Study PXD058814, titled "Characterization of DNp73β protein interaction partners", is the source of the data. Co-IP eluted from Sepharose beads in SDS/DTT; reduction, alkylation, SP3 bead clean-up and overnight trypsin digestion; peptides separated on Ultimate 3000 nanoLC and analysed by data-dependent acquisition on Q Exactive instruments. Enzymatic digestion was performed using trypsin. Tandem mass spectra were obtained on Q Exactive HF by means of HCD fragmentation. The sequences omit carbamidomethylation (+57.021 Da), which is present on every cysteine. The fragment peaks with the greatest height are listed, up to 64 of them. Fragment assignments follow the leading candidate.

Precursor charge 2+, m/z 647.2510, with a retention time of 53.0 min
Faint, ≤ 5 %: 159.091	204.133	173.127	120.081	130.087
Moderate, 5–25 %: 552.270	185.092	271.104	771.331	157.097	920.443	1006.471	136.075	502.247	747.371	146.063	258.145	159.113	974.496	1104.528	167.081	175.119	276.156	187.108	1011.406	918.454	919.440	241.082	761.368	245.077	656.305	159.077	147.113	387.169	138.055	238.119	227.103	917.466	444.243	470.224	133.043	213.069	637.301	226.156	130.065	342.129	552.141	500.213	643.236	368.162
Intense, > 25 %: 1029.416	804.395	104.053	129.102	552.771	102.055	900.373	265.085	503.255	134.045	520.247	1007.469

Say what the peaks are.
y1 +D (134.045) | y2 +M (265.085) | b2 +KP (226.156) | b4 +ED (470.224) | b5 +W (656.305) | b6 +D (771.331) | b7 +E (900.373) | b8 +E (1029.416) | b8-H2O (1011.406) | int. PED (342.129) | int. PEDWD (643.236) | immonium E (102.055) | immonium M (104.053) | immonium W (159.091)

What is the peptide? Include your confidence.
#1 KPEDWDEEMD	high

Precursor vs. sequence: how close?
Using the theoretical m/z of 647.2506, one obtains an error of +0.6 ppm.

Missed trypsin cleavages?
None present.